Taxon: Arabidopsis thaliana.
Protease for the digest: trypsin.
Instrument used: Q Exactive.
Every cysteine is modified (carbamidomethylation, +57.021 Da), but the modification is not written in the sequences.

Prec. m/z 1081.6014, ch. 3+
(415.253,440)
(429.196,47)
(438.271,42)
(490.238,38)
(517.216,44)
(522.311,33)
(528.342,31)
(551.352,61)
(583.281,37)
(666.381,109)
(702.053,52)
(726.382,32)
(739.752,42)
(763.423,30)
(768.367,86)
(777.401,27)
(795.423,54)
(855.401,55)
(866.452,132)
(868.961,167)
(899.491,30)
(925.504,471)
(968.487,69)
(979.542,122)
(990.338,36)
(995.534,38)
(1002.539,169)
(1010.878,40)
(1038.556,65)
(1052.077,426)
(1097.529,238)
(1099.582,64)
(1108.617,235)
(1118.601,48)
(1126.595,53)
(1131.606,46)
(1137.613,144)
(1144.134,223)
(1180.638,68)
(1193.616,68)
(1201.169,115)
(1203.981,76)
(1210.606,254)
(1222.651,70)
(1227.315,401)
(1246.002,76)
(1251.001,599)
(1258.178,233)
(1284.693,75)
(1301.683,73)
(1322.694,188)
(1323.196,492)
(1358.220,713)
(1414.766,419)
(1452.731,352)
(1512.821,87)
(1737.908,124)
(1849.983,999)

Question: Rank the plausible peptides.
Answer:
#1 SHISTGGGASLELLEGKVLPGVIALDEAIPVTV	near certain, 99%

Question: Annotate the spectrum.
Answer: y4 = 415.253, int. ALDE = 429.196, int. PGVIA = 438.271, y5 = 528.342, int. PGVIAL = 551.352, b6 = 583.281, b9 = 768.367, b10 = 855.401, b18++ = 868.961, b19++ = 925.504, b11 = 968.487, b21++ = 1002.539, b22++ = 1052.077, b12 = 1097.529, b23++ = 1108.617, b24++ = 1144.134, b13 = 1210.606, b26++ = 1258.178, b27++ = 1322.694, b27++ iso1 = 1323.196, b28++ = 1358.220, b29++ = 1414.766, b15 = 1452.731, b31++ = 1512.821, b19 = 1849.983

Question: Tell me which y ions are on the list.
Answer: y4 and y5.

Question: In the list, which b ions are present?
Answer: b6, b9, b10, b11, b12, b13, b15, b18, b19, b21, b22, b23, b24, b26, b27, b28, b29 and b31.

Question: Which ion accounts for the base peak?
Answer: Identity of m/z 1849.983: b19 - the first 19 residues (SHISTGGGASLELLEGKVL), charge 1+.

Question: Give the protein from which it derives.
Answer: Phosphoglycerate kinase 1, chloroplastic (PGK1, Q9LD57), residues 449 to 481.